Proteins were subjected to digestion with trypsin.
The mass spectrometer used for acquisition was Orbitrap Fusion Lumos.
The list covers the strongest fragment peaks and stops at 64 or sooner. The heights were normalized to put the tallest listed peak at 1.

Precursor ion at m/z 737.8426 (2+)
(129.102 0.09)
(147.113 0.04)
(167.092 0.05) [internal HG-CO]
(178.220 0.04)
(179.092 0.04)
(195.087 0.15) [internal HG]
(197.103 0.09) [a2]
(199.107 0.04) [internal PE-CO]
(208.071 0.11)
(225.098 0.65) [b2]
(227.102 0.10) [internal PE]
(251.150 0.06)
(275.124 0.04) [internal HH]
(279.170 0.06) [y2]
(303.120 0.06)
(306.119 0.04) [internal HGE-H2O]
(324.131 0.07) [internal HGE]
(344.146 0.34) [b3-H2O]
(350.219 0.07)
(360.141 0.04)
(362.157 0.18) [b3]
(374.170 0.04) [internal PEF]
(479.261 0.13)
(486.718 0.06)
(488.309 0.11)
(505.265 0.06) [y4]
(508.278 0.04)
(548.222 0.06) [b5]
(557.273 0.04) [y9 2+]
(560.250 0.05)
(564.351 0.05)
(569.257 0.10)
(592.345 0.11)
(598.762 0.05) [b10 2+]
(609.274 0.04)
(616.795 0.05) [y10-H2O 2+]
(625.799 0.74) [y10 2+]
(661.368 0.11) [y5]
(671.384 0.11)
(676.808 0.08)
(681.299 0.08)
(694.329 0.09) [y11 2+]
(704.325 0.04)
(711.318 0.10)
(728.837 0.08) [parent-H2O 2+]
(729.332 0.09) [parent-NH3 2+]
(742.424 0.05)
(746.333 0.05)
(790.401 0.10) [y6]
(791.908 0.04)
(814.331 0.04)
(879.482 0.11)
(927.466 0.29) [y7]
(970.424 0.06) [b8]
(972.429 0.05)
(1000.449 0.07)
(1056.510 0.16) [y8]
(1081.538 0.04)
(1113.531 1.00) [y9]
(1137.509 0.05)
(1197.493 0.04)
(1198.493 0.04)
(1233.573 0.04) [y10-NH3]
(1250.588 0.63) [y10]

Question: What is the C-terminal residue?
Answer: Leucine or isoleucine (L/I)

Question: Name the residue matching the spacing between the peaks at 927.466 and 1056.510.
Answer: Measured gap 129.044 versus residue mass 129.043: a match to glutamate (E).

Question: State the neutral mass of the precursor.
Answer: Evaluating 2 × (m/z − 1.00728) gives 1473.671 Da.

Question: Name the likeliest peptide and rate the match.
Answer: SHHGEHERPEFI (confidence 99%)

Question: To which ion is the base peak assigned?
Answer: You are looking at y9 at m/z 1113.531, which corresponds to the last 9 residues (GEHERPEFI), charge 1+.

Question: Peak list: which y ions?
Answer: y2, y4, y5, y6, y7, y8, y9, y10 and y11.